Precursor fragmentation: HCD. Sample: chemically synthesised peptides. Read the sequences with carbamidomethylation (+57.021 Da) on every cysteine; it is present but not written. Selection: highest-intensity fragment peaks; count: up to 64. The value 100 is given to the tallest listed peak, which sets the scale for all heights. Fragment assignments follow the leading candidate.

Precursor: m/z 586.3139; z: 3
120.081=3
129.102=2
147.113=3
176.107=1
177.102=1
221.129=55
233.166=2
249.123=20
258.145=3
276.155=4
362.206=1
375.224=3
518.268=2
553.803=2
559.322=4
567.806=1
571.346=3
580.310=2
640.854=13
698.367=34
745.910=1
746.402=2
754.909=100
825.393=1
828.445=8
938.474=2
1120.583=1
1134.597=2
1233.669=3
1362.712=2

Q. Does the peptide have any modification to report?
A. No modifications to list.

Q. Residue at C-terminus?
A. The residue is lysine (K).

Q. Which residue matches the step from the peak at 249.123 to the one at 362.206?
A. The observed gap, 113.083, agrees with the residue mass of leucine or isoleucine (L/I), 113.084.

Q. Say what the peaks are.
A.
  120.081 imm. F
  129.102 y1-H2O
  147.113 y1
  221.129 a2
  249.123 b2
  258.145 y2-H2O
  276.155 y2
  362.206 b3
  375.224 y3
  559.322 y9++
  571.346 y5
  580.310 parent-H2O+++
  640.854 y10++
  698.367 y11++
  745.910 y12-H2O++
  746.402 y12-NH3++
  754.909 y12++
  828.445 y13++

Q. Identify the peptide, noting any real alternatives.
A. {"TFLDYYRLNPVVEK": "secure, 99%"}

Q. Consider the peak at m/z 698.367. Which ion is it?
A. m/z 698.367 is assigned as y11++, that is, the last 11 residues (DYYRLNPVVEK), charge 2+.